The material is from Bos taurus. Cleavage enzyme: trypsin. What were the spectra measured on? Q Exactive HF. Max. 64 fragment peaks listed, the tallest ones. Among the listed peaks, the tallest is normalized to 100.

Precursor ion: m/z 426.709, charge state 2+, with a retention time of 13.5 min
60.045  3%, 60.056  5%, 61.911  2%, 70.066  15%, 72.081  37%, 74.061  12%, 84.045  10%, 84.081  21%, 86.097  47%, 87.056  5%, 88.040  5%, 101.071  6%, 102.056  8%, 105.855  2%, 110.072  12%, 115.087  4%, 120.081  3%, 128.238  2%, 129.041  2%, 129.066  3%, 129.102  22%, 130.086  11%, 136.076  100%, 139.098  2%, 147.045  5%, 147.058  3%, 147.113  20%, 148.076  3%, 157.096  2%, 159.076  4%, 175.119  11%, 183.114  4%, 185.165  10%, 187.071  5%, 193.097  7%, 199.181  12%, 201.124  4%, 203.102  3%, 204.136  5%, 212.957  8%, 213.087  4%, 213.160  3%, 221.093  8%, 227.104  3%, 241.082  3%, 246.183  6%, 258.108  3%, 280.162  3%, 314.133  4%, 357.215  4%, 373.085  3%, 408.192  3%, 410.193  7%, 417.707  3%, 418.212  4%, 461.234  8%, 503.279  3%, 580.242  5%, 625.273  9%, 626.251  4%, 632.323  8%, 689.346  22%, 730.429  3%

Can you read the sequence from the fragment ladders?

Charge 2+ and m/z 426.709 put the neutral mass of the precursor at 851.403 Da.

y series (read from the C-terminus; start 19.018, water plus a proton):
y1 147.113: +128.095 = K
y2 246.183: +99.070 = V
y4 503.279: +257.096 = a mass that would fit E + Q
y5 632.323: +129.044 = E
y6 689.346: +57.023 = G
Subtracting the last y ion from MH+: 163.06 = Y

Putting the steps together: YGE<257.096>VK. This is not a full sequence.

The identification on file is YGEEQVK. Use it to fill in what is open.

The gap of 257.096 is EQ, calculated 257.101.
Calculated mass 851.402 Da; observed 851.403 Da.

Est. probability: 98%
Peaks accounted for: 147.113 y1 | 246.183 y2 | 503.279 y4 | 632.323 y5 | 689.346 y6 | 221.093 b2 | 129.102 y1-H2O | 130.086 y1-NH3 | 357.215 y3-NH3 | 193.097 a2 | 417.707 parent-H2O²⁺ | 159.076 int(GE-CO) | 187.071 int(GE) | 258.108 int(EQ) | 72.081 imm(V) | 84.045 imm(E-H2O) | 84.081 imm(K-NH3) | 101.071 imm(Q) | 102.056 imm(E) | 136.076 imm(Y)